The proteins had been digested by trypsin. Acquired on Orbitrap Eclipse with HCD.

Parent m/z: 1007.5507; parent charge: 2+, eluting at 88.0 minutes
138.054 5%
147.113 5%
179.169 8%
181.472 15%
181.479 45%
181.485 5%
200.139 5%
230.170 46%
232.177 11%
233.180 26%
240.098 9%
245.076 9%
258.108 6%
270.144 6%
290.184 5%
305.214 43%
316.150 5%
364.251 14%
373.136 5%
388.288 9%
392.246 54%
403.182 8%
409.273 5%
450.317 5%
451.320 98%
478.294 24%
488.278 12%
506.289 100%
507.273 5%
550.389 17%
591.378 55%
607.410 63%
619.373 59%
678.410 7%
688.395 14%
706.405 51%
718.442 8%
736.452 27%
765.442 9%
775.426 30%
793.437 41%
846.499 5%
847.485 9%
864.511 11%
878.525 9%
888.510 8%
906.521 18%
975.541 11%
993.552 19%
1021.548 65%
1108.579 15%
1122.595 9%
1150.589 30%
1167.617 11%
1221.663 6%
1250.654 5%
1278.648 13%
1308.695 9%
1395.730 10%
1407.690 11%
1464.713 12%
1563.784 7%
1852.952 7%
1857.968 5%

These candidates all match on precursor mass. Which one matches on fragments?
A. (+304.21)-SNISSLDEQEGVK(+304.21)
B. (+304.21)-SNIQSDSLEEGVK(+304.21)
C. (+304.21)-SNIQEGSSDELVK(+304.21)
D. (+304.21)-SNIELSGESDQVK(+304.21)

A, namely (+304.21)-SNISSLDEQEGVK(+304.21). The number of matched b and y ions is 22 for A, 12 for B, 8 for C and 8 for D.

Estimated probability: 0.99
Ion assignments: EQ-H2O internal (240.098); DE internal (245.076); EQ internal (258.108); cleaved tag (305.214); SLD internal (316.150); a(1) (364.251); DEQ internal (373.136); b(1) (392.246); SSLD internal (403.182); y(1) (451.320); a(2) (478.294); b(2)-H2O (488.278); b(2) (506.289); y(2) (550.389); a(3) (591.378); y(3) (607.410); b(3) (619.373); a(4) (678.410); b(4)-H2O (688.395); b(4) (706.405); y(4)-H2O (718.442); y(4) (736.452); a(5) (765.442); b(5)-H2O (775.426); b(5) (793.437); y(5)-H2O (846.499); y(5)-NH3 (847.485); y(5) (864.511); a(6) (878.525); b(6)-H2O (888.510); b(6) (906.521); y(6)-H2O (975.541); y(6) (993.552); b(7) (1021.548); y(7) (1108.579); a(8) (1122.595); b(8) (1150.589); y(8) (1221.663); a(9) (1250.654); b(9) (1278.648); y(9) (1308.695); y(10) (1395.730); b(10) (1407.690); b(11) (1464.713); b(12) (1563.784)